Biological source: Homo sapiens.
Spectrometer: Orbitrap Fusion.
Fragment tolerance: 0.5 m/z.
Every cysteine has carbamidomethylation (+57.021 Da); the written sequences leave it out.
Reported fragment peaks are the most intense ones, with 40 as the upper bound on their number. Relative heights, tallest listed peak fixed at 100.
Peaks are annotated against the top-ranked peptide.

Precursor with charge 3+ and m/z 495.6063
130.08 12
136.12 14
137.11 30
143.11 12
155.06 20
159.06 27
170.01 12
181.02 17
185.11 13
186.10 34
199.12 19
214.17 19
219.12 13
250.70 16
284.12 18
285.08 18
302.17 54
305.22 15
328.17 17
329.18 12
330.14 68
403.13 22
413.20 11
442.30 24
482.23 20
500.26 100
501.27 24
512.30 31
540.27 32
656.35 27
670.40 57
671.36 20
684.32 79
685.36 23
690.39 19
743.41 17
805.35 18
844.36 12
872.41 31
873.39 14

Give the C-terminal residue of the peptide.
Lysine (K)

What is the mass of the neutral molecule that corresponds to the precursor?
From (m/z − 1.00728) × 3 we get 1483.797 Da.

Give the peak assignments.
y1	155.06
y2	302.17
y3	403.13
y4	500.26
y4²⁺	250.70
y6	670.40
b2	330.14
b3²⁺	214.17
b4	540.27
b6	684.32
b8	872.41
y1-H2O	137.11
y2-H2O	284.12
y2-NH3	285.08
y4-H2O	482.23
a4	512.30
imm Y	136.12
y4+i	501.27
y6+i	671.36
b6+i	685.36
b8+i	873.39

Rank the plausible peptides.
1. R(+10)YPLSGMGLPTFK(+8), probability 0.99

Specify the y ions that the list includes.
y1, y2, y3, y4 and y6.

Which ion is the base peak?
m/z 500.26 corresponds to y4, i.e. the last 4 residues (PTFK), charge 1+.

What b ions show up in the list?
b2, b3, b4, b6 and b8.

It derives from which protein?
Alkyldihydroxyacetonephosphate synthase, peroxisomal (AGPS, O00116), residues 117 to 129.